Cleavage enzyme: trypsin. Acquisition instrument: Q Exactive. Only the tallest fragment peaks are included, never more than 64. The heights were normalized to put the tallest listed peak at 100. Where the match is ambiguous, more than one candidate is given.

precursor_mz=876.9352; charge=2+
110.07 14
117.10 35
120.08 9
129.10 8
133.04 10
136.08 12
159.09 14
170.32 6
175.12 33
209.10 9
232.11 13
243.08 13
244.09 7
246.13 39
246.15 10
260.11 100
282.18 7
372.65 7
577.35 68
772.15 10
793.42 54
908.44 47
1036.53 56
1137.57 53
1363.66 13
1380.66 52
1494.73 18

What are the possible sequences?
  VC[Carbamidomethyl]INETKDTDIFAAR, confident

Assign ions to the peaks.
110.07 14 n/a
117.10 35 n/a
120.08 9 F immonium
129.10 8 n/a
133.04 10 C(cam) immonium
136.08 12 n/a
159.09 14 n/a
170.32 6 n/a
175.12 33 y1
209.10 9 n/a
232.11 13 a2
243.08 13 n/a
244.09 7 internal NE
246.13 39 n/a
246.15 10 y2
260.11 100 b2
282.18 7 n/a
372.65 7 n/a
577.35 68 y5
772.15 10 n/a
793.42 54 y7
908.44 47 y8
1036.53 56 y9
1137.57 53 y10
1363.66 13 y12-NH3
1380.66 52 y12
1494.73 18 n/a